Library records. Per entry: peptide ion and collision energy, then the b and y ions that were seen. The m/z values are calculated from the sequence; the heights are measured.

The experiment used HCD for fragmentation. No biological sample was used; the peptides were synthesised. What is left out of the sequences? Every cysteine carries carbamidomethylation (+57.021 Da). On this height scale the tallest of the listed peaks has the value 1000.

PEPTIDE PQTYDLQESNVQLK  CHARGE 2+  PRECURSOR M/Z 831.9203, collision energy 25
147.113 | 121 <y1>
226.119 | 1000 <b2>
260.197 | 242 <y2>
327.166 | 424 <b3>
388.255 | 242 <y3>
487.324 | 91 <y4>
490.230 | 151 <b4>
601.367 | 91 <y5>
605.257 | 394 <b5>
688.399 | 303 <y6>
718.341 | 151 <b6>
783.394 | 121 <y13++>
817.441 | 394 <y7>
846.399 | 121 <b7>
945.500 | 394 <y8>
975.442 | 91 <b8>
1058.584 | 364 <y9>
1062.474 | 30 <b9>
1173.611 | 364 <y10>
1176.517 | 61 <b10>
1275.585 | 121 <b11>
1336.674 | 364 <y11>
1403.644 | 61 <b12>
1437.722 | 818 <y12>
1516.728 | 30 <b13>
1565.781 | 30 <y13>

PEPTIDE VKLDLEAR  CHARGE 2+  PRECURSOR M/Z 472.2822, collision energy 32
175.119 | 70 <y1>
228.171 | 140 <b2>
246.156 | 130 <y2>
341.255 | 50 <b3>
375.199 | 40 <y3>
422.748 | 360 <y7++>
456.282 | 20 <b4>
488.283 | 220 <y4>
603.310 | 360 <y5>
716.394 | 1000 <y6>
844.489 | 60 <y7>

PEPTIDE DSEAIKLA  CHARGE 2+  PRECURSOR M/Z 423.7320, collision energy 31
203.066 | 500 <b2>
203.139 | 230 <y2>
331.234 | 1000 <y3>
332.109 | 270 <b3>
403.146 | 330 <b4>
444.318 | 290 <y4>
515.355 | 400 <y5>
516.230 | 110 <b5>
644.398 | 160 <y6>

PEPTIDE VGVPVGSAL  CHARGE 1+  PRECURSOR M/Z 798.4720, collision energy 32
157.097 | 20 <b2>
203.139 | 60 <y2>
256.166 | 60 <b3>
347.193 | 70 <y4>
353.218 | 210 <b4>
446.261 | 50 <y5>
452.287 | 50 <b5>
509.308 | 30 <b6>
543.314 | 1000 <y6>
596.340 | 20 <b7>
642.382 | 50 <y7>
667.377 | 30 <b8>

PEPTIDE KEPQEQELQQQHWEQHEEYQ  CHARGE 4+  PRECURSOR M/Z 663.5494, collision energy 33
147.076 | 1000 <y1>
258.145 | 258 <b2>
306.653 | 146 <b5++>
310.140 | 360 <y2>
355.198 | 56 <b3>
370.682 | 67 <b6++>
435.204 | 124 <b7++>
439.182 | 22 <y3>
483.256 | 472 <b4>
491.746 | 22 <b8++>
612.299 | 393 <b5>
643.265 | 56 <y9++>
695.324 | 45 <b16+++>
705.284 | 124 <y5>
738.338 | 202 <b17+++>
740.357 | 213 <b6>
771.324 | 56 <y11++>
781.353 | 247 <b18+++>
835.353 | 112 <y12++>
845.403 | 45 <b13++>
869.400 | 360 <b7>
891.895 | 169 <y13++>
956.416 | 79 <y14++>
962.385 | 34 <y7>
973.953 | 56 <b15++>
982.484 | 56 <b8>
1148.464 | 56 <y8>

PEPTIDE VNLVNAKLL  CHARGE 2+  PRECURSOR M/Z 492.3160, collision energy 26
132.102 | 110 <y1>
214.119 | 1000 <b2>
245.186 | 110 <y2>
327.203 | 530 <b3>
370.227 | 20 <b7++>
373.281 | 120 <y3>
385.760 | 50 <y7++>
426.271 | 60 <b4>
426.769 | 30 <b8++>
442.782 | 40 <y8++>
444.318 | 100 <y4>
558.361 | 650 <y5>
611.351 | 50 <b6>
657.429 | 610 <y6>
739.446 | 60 <b7>
770.513 | 520 <y7>
852.530 | 120 <b8>
884.556 | 250 <y8>

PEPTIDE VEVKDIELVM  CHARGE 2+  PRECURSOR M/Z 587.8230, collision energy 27
150.058 | 390 <y1>
229.118 | 100 <b2>
249.127 | 280 <y2>
328.187 | 20 <b3>
362.211 | 10 <y3>
407.221 | 70 <b7++>
456.282 | 20 <b4>
463.763 | 180 <b8++>
513.297 | 20 <b9++>
571.309 | 40 <b5>
684.393 | 60 <b6>
813.435 | 380 <b7>
847.459 | 20 <y7>
926.519 | 1000 <b8>
946.528 | 60 <y8>
1025.588 | 210 <b9>